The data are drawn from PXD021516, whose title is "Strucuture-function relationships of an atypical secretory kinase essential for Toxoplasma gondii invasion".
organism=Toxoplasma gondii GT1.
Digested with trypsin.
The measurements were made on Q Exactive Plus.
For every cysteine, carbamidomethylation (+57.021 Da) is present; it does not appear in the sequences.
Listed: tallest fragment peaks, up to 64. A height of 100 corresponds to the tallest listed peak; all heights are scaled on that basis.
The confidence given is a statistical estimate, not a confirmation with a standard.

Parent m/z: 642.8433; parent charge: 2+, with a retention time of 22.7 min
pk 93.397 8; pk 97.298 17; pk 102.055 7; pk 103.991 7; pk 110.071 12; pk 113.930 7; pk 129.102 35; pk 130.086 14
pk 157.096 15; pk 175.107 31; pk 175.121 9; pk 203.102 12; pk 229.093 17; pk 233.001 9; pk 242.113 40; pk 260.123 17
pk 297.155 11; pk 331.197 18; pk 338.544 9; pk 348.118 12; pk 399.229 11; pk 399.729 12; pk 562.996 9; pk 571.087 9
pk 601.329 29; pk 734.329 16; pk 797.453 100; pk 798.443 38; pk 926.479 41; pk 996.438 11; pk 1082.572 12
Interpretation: TTGVEPVAGTQPK
Conf.: 90%
Chemical formula: C55H93N15O20
Calculated mass: 1283.6721 Da
Error: -0.1 ppm
Bonds covered: 4 of 12
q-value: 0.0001
Protein: Transcription initiation factor TFIID complex subunit TAF8 (TGGT1_313810, S7UTJ9)
Residues: 273-285
Organism: Toxoplasma gondii
Observed mass: 1283.672 Da
Fragment ions:
  601.329 y6
  797.453 y8
  399.229 y8 2+
  1082.572 y11
  203.102 b2
  260.123 b3
  129.102 y1-H2O
  130.086 y1-NH3
  242.113 b3-H2O
  175.107 a2
  157.096 internal-GV
  102.055 Imm-E